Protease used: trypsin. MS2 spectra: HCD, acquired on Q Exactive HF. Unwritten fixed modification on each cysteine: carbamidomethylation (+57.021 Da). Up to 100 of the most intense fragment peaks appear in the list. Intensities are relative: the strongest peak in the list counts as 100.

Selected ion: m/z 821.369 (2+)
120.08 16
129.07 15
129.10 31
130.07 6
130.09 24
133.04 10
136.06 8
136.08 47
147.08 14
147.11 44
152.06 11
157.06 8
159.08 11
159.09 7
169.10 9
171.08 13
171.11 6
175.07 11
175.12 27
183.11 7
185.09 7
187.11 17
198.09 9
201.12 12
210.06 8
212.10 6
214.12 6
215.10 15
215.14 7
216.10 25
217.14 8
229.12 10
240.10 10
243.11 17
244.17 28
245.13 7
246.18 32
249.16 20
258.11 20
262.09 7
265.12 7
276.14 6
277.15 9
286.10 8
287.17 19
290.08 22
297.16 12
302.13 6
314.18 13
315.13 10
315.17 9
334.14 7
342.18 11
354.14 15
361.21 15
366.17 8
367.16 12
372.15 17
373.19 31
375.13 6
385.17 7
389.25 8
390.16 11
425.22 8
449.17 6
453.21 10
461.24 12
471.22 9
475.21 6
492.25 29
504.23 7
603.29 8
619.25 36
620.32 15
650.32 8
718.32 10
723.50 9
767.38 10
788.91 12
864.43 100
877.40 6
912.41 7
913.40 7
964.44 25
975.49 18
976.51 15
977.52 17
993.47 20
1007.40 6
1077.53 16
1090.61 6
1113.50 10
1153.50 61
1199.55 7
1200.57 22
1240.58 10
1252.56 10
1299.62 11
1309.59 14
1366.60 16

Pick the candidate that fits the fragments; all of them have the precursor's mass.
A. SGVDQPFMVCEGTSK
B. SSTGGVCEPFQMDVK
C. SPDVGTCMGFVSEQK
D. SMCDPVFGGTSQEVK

B
b and y ions matched to peaks: 1 for A, 13 for B, 2 for C and 2 for D.

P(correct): 99%
Fragment matches:
imm. F: 120.08
y1-H2O: 129.10
y1-NH3: 130.09
imm. C(cam): 133.04
a2: 147.08
y1: 147.11
b2-H2O: 157.06
b2: 175.07
TGG-H2O internal: 198.09
GGV internal: 214.12
TGG internal: 216.10
y2: 246.18
b3-H2O: 258.11
b4-H2O: 315.13
y3: 361.21
b5-H2O: 372.15
PFQ internal: 373.19
QMD internal: 375.13
b5: 390.16
b6-H2O: 471.22
y4: 492.25
PFQM internal: 504.23
y5-NH3: 603.29
PFQMD internal: 619.25
PFQMDV internal: 718.32
y6: 767.38
y7: 864.43
y8: 993.47
y9: 1153.50
y10: 1252.56
y11: 1309.59
y12: 1366.60